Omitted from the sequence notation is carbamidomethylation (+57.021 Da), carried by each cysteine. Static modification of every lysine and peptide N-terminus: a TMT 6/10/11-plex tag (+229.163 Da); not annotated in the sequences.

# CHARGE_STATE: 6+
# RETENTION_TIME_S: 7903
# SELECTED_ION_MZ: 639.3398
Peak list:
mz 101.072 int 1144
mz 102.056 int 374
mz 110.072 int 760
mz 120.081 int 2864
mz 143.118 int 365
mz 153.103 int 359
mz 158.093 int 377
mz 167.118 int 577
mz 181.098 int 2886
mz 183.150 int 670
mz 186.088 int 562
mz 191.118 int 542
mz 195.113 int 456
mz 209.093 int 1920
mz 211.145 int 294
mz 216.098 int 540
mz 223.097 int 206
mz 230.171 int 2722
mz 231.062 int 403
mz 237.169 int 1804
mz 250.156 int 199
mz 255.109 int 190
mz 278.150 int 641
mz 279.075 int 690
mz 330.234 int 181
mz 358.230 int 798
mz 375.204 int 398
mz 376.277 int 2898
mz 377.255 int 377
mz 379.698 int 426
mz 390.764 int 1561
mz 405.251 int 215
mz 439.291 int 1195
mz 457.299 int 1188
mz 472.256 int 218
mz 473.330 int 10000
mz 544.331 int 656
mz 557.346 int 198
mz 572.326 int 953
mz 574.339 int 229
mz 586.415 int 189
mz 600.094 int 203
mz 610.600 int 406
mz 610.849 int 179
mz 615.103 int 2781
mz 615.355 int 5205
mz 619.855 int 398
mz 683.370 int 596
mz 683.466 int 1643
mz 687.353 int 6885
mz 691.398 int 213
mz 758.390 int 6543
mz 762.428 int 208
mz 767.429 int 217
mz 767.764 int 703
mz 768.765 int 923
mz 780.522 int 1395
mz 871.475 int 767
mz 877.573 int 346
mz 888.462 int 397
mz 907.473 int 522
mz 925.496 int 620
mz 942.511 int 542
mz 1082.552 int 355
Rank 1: GAVDDAIAFGEKTDQEGLNASQPT[Phospho]PPPLPK
Confidence in the match: 55%
Other possibilities: GAVDDAIAFGEKTDQEGLNAS[Phospho]QPTPPPLPK (confidence 20%); GAVDDAIAFGEKT[Phospho]DQEGLNASQPTPPPLPK (confidence 10%)
Too few site-determining ions to place the modification firmly.
Source protein: Inactive tyrosine-protein kinase PEAK1 (Peak1, Q69Z38) | Protein's organism: Mus musculus
Peaks accounted for (top candidate):
m/z 376.277: y1
m/z 473.330: y2
m/z 237.169: y2++
m/z 586.415: y3
m/z 683.466: y4
m/z 780.522: y5
m/z 390.764: y5++
m/z 877.573: y6
m/z 439.291: y6++
m/z 358.230: b2
m/z 457.299: b3
m/z 572.326: b4
m/z 687.353: b5
m/z 758.390: b6
m/z 871.475: b7
m/z 942.511: b8
m/z 330.234: a2
m/z 544.331: a4
m/z 158.093: int. NA-CO
m/z 167.118: int. PP-CO
m/z 183.150: int. PL-CO
m/z 186.088: int. NA
m/z 195.113: int. PP
m/z 211.145: int. PL
m/z 216.098: int. SQ
m/z 231.062: int. DD
m/z 279.075: int. PT[Phospho]
m/z 405.251: int. PPPL
m/z 574.339: int. KTD
m/z 691.398: int. FGEK
m/z 101.072: immonium Q
m/z 102.056: immonium E
m/z 120.081: immonium F
m/z 230.171: whole tag

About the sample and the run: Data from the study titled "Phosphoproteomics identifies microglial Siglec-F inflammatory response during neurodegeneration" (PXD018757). Taxonomy: Mus musculus. Sample details: method: TMT labelled, phosphopeptide enrichment, LC-MS/MS. For digestion, trypsin was used. Fragmented by HCD.